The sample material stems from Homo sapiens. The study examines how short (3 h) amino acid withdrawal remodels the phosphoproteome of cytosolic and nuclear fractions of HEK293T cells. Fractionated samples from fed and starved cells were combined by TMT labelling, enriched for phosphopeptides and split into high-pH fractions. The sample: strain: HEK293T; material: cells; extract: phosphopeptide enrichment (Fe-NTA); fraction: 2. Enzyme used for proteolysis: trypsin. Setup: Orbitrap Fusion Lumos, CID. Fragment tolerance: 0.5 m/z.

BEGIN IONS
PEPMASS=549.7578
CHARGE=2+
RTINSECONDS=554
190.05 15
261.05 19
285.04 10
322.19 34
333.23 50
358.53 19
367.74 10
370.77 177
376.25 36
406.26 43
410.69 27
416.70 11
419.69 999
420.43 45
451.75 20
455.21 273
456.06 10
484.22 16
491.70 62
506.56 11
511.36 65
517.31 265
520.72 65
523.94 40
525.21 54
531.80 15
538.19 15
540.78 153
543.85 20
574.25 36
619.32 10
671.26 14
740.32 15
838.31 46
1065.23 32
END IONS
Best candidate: (ac)-M(ox)APS(ph)PTK(tmt)
P(correct): 99%
Modified residues: acetylation on the N-terminus, oxidation on M1, phosphorylation on S4 and a TMT 6/10/11-plex tag on K7; Elemental formula: C41[13C]4H77N9[15N]O17PS; Calculated monoisotopic mass: 1097.5031 Da; Precursor mass error: -1.9 ppm
Annotated peaks:
mz,ion
322.19,y4-H3PO4++
370.77,y5-H3PO4++
376.25,y1
406.26,y6-H3PO4++
410.69,y5-H2O++
419.69,y5++
455.21,y6++
523.94,b5-H3PO4
525.21,b4
540.78,precursor-H2O++
574.25,y3
740.32,y5-H3PO4
838.31,y5